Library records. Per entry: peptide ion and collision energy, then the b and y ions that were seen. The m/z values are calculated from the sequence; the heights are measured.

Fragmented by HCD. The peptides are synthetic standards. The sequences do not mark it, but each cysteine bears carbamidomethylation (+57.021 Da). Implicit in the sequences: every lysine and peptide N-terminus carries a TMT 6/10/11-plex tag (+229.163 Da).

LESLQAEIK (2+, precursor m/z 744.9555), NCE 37
343.254 = 60 b_1, 376.276 = 100 y_1, 472.297 = 81 b_2, 489.360 = 67 y_2, 559.329 = 70 b_3, 618.402 = 37 y_3, 672.413 = 50 b_4, 689.440 = 67 y_4
800.472 = 85 b_5, 817.498 = 34 y_5, 871.509 = 42 b_6, 930.582 = 17 y_6, 1000.551 = 71 b_7, 1017.614 = 31 y_7, 1113.635 = 22 b_8, 1146.657 = 27 y_8

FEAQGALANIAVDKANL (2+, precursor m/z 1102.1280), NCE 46
377.239 = 61 b_1, 506.281 = 100 b_2, 577.318 = 38 b_3, 674.440 = 12 y_4, 705.377 = 27 b_4, 762.398 = 42 b_5, 789.467 = 4 y_5, 833.435 = 36 b_6
888.535 = 2 y_6, 946.520 = 13 b_7, 959.572 = 2 y_7, 1017.557 = 5 b_8, 1131.600 = 7 b_9

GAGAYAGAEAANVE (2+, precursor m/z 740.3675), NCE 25
148.060 = 19 y_1, 247.129 = 87 y_2, 361.172 = 37 y_3, 432.209 = 19 y_4, 486.287 = 25 b_4, 503.246 = 12 y_5, 649.351 = 69 b_5, 720.388 = 100 b_6
777.409 = 56 b_7, 848.446 = 87 b_8, 977.489 = 100 b_9, 1048.526 = 62 b_10, 1119.563 = 69 b_11, 1233.606 = 37 b_12

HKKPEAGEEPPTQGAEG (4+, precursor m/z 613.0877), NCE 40
205.082 = 5 y_2, 276.119 = 1 y_3, 361.253 = 4 b_3³⁺, 362.747 = 3 b_2²⁺, 367.229 = 2 b_1, 436.618 = 6 b_5³⁺, 460.297 = 4 b_6³⁺, 479.304 = 8 b_7³⁺
522.319 = 37 b_8³⁺, 541.376 = 8 b_3²⁺, 565.333 = 100 b_9³⁺, 597.684 = 92 b_10³⁺, 630.035 = 2 b_11³⁺, 654.424 = 9 b_5²⁺, 663.717 = 2 b_12³⁺, 689.942 = 4 b_6²⁺
706.403 = 2 b_13³⁺, 718.453 = 5 b_7²⁺, 724.487 = 1 b_2, 725.411 = 15 b_14³⁺, 782.974 = 23 b_8²⁺, 847.496 = 56 b_9²⁺, 896.022 = 8 b_10²⁺, 995.072 = 1 b_12²⁺
1081.745 = 1 b_3

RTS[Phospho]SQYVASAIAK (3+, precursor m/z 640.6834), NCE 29
244.163 = 2 b_2²⁺, 280.702 = 5 y_3²⁺, 327.662 = 7 b_3²⁺, 376.276 = 53 y_1, 386.271 = 3 b_1, 435.208 = 35 b_5²⁺, 447.313 = 100 y_2, 516.739 = 60 b_6²⁺
560.397 = 62 y_3, 566.273 = 72 b_7²⁺, 601.792 = 56 b_8²⁺, 631.434 = 31 y_4, 645.308 = 11 b_9²⁺, 680.827 = 16 b_10²⁺, 718.466 = 45 y_5, 737.369 = 11 b_11²⁺
772.887 = 6 b_12²⁺, 789.503 = 50 y_6, 888.572 = 13 y_7, 1032.471 = 3 b_6, 1051.635 = 7 y_8

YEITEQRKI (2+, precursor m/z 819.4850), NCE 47
393.234 = 52 b_1, 489.360 = 25 y_2, 522.276 = 100 b_2, 635.360 = 25 b_3, 645.461 = 5 y_3, 736.408 = 15 b_4, 773.519 = 21 y_4, 865.450 = 17 b_5
993.509 = 5 b_6, 1003.610 = 7 y_6, 1116.694 = 4 y_7, 1149.610 = 7 b_7, 1245.736 = 4 y_8

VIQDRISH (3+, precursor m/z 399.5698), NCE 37
156.077 = 99 y_1, 243.109 = 28 y_2, 256.651 = 7 y_4²⁺, 329.239 = 100 b_1, 356.193 = 6 y_3, 421.258 = 71 b_5²⁺, 434.735 = 5 y_7²⁺, 442.323 = 39 b_2
477.800 = 7 b_6²⁺, 521.316 = 16 b_7²⁺, 570.381 = 12 b_3, 627.321 = 10 y_5, 685.408 = 24 b_4, 755.379 = 15 y_6, 868.464 = 15 y_7

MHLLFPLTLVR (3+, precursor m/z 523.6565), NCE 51
175.119 = 21 y_1, 249.638 = 11 b_2²⁺, 274.187 = 4 y_2, 306.180 = 2 b_3²⁺, 361.211 = 75 b_1, 387.271 = 4 y_3, 488.319 = 12 y_4, 498.270 = 100 b_2
601.403 = 9 y_5, 611.354 = 13 b_3, 698.456 = 12 y_6, 724.438 = 1 b_4, 845.524 = 2 y_7